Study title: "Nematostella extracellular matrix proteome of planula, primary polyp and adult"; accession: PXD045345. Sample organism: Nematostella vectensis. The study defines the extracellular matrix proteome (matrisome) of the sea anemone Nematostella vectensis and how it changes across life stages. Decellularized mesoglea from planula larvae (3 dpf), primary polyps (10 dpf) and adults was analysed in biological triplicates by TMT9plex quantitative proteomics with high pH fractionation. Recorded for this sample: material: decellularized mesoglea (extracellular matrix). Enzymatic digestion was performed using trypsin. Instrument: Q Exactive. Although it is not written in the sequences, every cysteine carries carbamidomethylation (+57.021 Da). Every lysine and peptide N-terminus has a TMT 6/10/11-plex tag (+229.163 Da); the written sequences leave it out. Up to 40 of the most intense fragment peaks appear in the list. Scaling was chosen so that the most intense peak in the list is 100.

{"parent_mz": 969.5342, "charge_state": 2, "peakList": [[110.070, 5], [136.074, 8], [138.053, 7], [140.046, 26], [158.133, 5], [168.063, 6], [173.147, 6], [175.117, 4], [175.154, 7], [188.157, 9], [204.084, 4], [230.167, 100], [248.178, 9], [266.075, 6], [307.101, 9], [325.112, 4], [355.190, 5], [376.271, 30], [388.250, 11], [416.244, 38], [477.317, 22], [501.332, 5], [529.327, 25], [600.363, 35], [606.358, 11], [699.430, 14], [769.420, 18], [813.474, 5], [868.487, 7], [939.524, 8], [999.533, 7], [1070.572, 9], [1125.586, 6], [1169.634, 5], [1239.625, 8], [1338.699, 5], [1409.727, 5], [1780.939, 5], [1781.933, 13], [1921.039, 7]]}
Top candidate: WLAVNGEAVYETK
Probability: 0.99
Mods: only the fixed ones; Elemental formula: C84[13C]8H142N18[15N]2O25; Calculated monoisotopic mass: 1937.0664 Da; Mass error: -6.5 ppm; Share of listed intensity explained: 73%; Cleavages seen: 11 of 12; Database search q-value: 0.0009
Assigned peaks: y1+ at 376.271, y2+ at 477.317, y3+ at 606.358, y4+ at 769.420, y5+ at 868.487, y6+ at 939.524, y8+ at 1125.586, y9+ at 1239.625, y10+ at 1338.699, y11+ at 1409.727, b1+ at 416.244, b2+ at 529.327, b3+ at 600.363, b4+ at 699.430, b5+ at 813.474, b7+ at 999.533, b8+ at 1070.572, b9+ at 1169.634, a1+ at 388.250, a2+ at 501.332, imm Y at 136.074, whole tag at 230.167